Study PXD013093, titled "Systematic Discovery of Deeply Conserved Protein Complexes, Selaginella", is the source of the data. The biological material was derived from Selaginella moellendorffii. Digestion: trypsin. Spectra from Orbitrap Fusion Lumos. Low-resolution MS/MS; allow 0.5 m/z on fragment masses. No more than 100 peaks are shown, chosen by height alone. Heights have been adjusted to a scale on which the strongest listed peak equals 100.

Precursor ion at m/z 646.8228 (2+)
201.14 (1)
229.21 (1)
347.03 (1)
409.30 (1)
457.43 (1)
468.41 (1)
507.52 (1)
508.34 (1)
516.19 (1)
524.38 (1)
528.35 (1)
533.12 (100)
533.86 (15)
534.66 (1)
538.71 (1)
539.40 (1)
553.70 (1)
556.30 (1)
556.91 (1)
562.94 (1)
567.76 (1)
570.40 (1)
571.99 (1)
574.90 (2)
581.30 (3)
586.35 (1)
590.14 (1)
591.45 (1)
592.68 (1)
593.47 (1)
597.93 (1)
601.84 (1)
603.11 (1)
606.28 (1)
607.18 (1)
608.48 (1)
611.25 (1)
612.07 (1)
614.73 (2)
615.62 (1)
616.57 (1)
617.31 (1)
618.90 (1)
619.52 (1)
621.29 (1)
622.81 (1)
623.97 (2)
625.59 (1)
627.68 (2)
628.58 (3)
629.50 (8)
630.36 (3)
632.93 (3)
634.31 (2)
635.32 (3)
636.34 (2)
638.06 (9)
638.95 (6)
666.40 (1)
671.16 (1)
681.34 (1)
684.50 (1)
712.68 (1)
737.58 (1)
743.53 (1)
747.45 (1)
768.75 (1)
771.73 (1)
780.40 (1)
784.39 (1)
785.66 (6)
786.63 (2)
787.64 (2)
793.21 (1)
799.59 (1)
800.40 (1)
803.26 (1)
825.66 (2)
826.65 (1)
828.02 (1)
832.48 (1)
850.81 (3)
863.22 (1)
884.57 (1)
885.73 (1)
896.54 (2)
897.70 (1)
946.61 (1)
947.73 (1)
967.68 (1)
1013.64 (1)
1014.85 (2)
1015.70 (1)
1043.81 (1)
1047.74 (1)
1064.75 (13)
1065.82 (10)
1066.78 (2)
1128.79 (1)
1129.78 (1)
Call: VEPAADESFTVK
Match probability: 0.90
Lower-ranked matches: n/a
Precursor error: +1.1 ppm
From protein: Single-stranded DNA binding protein Ssb-like OB fold domain-containing protein (SELMODRAFT_271333, D8S5Z5)
Neutral mass: 1291.631 Da
Peak identities:
| m/z | ion |
|---|---|
| 533.12 | y10^2+ |
| 581.30 | y5 |
| 638.06 | precursor-18^2+ |
| 1064.75 | y10 |
| 1065.82 | y10 M+1 |